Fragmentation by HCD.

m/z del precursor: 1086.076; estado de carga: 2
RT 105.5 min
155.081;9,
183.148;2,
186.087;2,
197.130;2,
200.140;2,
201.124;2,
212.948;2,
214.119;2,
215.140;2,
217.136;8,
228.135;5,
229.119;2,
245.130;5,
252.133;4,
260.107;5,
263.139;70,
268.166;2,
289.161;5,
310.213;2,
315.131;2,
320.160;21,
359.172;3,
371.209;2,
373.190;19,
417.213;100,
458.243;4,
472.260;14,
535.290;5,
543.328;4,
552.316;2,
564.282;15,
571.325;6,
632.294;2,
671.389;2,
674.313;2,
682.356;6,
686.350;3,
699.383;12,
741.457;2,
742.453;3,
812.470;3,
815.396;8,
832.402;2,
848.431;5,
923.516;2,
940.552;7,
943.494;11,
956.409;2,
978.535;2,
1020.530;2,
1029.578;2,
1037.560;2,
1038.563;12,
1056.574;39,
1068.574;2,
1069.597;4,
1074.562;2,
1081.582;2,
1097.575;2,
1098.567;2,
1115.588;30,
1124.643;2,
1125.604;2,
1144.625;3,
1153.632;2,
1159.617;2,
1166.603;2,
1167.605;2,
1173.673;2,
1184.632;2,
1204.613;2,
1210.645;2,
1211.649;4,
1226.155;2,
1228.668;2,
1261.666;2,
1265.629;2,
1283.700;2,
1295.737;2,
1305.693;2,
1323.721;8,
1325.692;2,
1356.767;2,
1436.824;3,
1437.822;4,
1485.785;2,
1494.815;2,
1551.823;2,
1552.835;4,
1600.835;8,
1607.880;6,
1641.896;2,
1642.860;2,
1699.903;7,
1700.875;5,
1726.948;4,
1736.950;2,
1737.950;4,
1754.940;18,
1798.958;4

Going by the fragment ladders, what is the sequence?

The precursor at m/z 1086.076, charge 2+, has a neutral mass of 2170.137 Da.

y series, C-terminal residue first, counted from water plus a proton (19.018):
y2 263.139: +244.121 = a gap that fits F + P, or L/I + M (order open)
y3 320.160: +57.021 = G
y4 417.213: +97.053 = P
y5 564.282: +147.069 = F
y(n) 848.431: +284.149 = a gap that fits Q + R (order open)
y(n) 1115.588: +267.157 = a gap, left open
y(n) 1228.668: +113.080 = L/I
y(n) 1356.767: +128.099 = K
y(n) 1600.835: +244.068 = a gap that fits D + E (order open)
y(n) 1699.903: +99.068 = V
y(n) 1798.958: +99.055 = V
From: last y ion; to: whole peptide (MH+); difference: 372.19 = a gap, left open

b series from the N-terminal end, starting value H+ (1.007):
b2 245.130: +244.123 = a gap that fits F + P, or L/I + M (order open)
b3 373.190: +128.060 = Q
b4 472.260: +99.070 = V
b5 571.325: +99.065 = V
b6 686.350: +115.025 = D
b7 815.396: +129.046 = E
b8 943.494: +128.098 = K
b9 1056.574: +113.080 = L/I
b10 1153.632: +97.058 = P
b11 1210.645: +57.013 = G
b12 1323.721: +113.076 = L/I
b13 1436.824: +113.103 = L/I
b15 1607.880: +171.056 = a gap that fits G + N (order open)
b16 1754.940: +147.060 = F

Reading, N- to C-terminus: [244.123 Da]QVVDEKLPGLL[171.056 Da]FPG[244.121 Da] (unresolved stretches are given as masses). Any L could be I.

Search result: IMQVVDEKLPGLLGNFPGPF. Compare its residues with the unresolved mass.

Gap 244.123 -> IM (244.125)
Gap 171.056 -> GN (171.064)
Gap 244.121 -> PF (244.121)
Total: 2170.150 Da calculated, 2170.137 Da from the precursor.

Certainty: 99%
Peak annotations:
ion	m/z
y2	263.14
y3	320.16
y4	417.21
y5	564.28
y8	848.43
y11	1115.59
y12	1228.67
y13	1356.77
y15	1600.84
y16	1699.90
y17	1798.96
b2	245.13
b3	373.19
b4	472.26
b5	571.33
b6	686.35
b7	815.40
b8	943.49
b9	1056.57
b10	1153.63
b11	1210.65
b12	1323.72
b13	1436.82
b15	1607.88
b16	1754.94
y11-NH3	1098.57
y12-NH3	1211.65
y19-H2O++	1020.53
b9-H2O	1038.56
b16-H2O	1736.95
a2	217.14
a5	543.33
a12	1295.74
a16	1726.95
int. PG	155.08
int. QV-CO	200.14
int. QV	228.14
int. PGP	252.13
int. MQ	260.11
int. LPG	268.17
int. MQV	359.17
int. MQVV	458.24
int. PGLLGN	552.32
b13 iso1	1437.82
b16-H2O iso1	1737.95